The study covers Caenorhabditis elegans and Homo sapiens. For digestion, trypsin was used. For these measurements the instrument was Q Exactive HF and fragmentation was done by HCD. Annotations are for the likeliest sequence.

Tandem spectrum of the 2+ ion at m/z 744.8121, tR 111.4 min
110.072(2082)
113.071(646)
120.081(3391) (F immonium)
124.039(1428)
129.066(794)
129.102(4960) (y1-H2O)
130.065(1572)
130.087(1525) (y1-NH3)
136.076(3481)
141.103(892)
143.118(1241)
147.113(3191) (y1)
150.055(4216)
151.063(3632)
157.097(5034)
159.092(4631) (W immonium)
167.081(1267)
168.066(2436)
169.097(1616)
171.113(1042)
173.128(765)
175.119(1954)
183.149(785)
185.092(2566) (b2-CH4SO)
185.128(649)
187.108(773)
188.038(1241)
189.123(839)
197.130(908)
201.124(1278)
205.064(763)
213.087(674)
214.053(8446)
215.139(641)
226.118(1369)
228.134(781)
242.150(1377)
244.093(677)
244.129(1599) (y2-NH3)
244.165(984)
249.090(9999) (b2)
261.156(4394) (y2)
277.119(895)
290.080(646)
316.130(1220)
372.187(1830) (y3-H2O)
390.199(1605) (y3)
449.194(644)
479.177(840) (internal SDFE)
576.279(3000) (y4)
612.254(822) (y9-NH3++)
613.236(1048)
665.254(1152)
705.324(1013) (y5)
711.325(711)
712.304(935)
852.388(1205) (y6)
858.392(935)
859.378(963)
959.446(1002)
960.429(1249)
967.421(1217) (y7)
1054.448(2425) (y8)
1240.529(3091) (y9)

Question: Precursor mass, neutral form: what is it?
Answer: By the relation M = (m/z − 1.00728) × 2, M is 1487.610 Da.

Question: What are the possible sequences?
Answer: TM[Oxidation]WSDFEWENK (confident)

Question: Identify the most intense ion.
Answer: Assignment for m/z 249.090: b2, i.e. the first 2 residues (TM), charge 1+.

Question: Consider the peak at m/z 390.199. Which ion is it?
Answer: The ion y3 gives the peak at m/z 390.199; it corresponds to the last 3 residues (ENK), charge 1+.

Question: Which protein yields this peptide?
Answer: Coatomer subunit beta (copb-1, Q9TYL9, Caenorhabditis elegans), residues 851 to 861.

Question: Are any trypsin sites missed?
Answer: Count: 0.